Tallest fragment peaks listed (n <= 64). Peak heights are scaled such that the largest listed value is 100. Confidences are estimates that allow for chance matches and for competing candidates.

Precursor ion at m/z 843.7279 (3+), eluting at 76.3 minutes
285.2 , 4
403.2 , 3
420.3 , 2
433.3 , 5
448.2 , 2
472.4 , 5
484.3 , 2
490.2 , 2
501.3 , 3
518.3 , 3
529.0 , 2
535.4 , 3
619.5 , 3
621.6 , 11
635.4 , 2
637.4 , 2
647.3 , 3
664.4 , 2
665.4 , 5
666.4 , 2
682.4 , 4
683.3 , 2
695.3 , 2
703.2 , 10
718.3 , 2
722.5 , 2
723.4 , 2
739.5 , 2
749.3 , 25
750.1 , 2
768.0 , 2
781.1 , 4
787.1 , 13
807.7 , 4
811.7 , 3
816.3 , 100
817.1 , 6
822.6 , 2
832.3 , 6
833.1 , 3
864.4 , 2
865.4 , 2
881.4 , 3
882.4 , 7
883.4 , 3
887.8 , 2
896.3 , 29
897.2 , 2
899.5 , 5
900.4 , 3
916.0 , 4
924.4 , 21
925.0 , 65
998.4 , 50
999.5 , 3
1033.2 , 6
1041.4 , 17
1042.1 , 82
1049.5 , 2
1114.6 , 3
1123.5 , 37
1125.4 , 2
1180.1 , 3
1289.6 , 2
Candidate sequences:
1) GNLYSFGC[+57.0215]PEYGQLGHNSDGK[+229.1629], 99%
Formula: C107[13C]4H162N29[15N]O36S | Calculated mass: 2528.1593 Da | Precursor mass error: +1.0 ppm | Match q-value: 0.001 | Protein match: Protein RCC2 (RCC2, Q9P258) | Residues the ladder does not order: G1-N2, P9-E10, G12-Q13, G15-N17, S18-D19, G20-K21
Assigned peaks: {"y(2)": 433.3, "y(4)": 635.4, "y(7)^2": 472.4, "y(8)^2": 529.0, "y(10)^2": 621.6, "y(11)^2": 703.2, "y(13)^2": 816.3, "y(14)^2": 896.3, "y(15)^2": 924.4, "y(16)^2": 998.4, "y(17)^2": 1041.4, "y(19)^3": 787.1, "b(3)": 285.2, "b(4)": 448.2, "b(5)": 535.4, "b(6)": 682.4, "b(7)": 739.5, "b(8)": 899.5, "b(10)": 1125.4, "b(5)-NH3": 518.3, "b(8)-H2O": 881.4, "y(5) or y(18)^3": 749.3, "b(6) M+1": 683.3, "b(8) M+1": 900.4}

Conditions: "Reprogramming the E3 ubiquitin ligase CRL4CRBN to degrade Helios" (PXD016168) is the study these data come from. The sample was sourced from Homo sapiens. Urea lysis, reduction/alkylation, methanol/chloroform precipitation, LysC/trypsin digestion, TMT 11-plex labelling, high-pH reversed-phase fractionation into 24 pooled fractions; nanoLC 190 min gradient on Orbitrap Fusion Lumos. Sample details: run type: fraction series; strain: Jurkat; material: cells; health: T-cell acute lymphoblastic leukemia cell line; time: 4 hours; tmt channels: vehicle (DMSO) x3, ALV1 1 µM, ALV2 1 µM; fraction: 11. For digestion, trypsin was used. The spectra come from Orbitrap Fusion Lumos, and fragmentation was by CID. Fragment masses are of low resolution, good to about 0.5 m/z.